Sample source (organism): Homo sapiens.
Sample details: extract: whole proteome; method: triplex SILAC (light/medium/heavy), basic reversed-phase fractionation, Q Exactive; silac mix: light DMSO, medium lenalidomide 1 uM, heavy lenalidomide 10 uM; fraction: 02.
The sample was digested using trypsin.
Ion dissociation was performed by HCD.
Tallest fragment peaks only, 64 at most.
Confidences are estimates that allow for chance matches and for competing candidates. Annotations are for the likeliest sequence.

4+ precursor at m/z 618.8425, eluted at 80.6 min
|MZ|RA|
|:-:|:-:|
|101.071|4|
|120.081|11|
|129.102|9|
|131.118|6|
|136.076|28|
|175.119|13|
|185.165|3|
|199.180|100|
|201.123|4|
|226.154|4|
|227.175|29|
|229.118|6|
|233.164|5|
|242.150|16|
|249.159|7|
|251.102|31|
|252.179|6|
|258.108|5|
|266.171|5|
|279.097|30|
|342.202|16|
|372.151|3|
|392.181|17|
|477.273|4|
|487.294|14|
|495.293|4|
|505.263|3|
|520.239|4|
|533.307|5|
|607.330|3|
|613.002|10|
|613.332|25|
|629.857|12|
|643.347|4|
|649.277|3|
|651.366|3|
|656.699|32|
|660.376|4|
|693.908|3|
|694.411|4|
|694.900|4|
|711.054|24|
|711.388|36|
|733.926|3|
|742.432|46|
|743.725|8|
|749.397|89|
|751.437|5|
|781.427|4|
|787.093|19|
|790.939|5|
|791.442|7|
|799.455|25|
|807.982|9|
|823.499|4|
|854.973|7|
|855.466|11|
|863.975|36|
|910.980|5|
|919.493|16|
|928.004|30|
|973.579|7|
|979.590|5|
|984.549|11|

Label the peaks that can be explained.
101.071 is immonium Q, 136.076 is immonium Y, 175.119 is y1, 199.180 is a2, 201.123 is int(SI), 226.154 is int(PK), 227.175 is b2, 229.118 is int(LD), 242.150 is int(LQ), 251.102 is int(DY-CO), 258.108 is int(QE), 266.171 is y4++, 279.097 is int(DY), 342.202 is b3, 372.151 is int(QEN), 392.181 is int(LDY), 477.273 is a4, 487.294 is y8++, 495.293 is y13+++, 505.263 is b4, 520.239 is int(DYLQ), 533.307 is y14+++, 629.857 is y11++, 643.347 is y5-NH3, 656.699 is y17+++, 660.376 is y5, 693.908 is y12++, 694.411 is y12++ isotope, 711.054 is y18+++, 711.388 is y18+++ isotope, 733.926 is y13-NH3++, 742.432 is y13++, 749.397 is y19+++, 787.093 is y20+++, 790.939 is y14-NH3++, 791.442 is y14-NH3++ isotope, 799.455 is y14++, 854.973 is y15-H2O++, 855.466 is y15-NH3++, 863.975 is y15++, 919.493 is y16-NH3++, 928.004 is y16++, 973.579 is y8, 984.549 is y17++

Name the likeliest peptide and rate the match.
LLDYLQENPKGLDTLVESIRR, probability 99%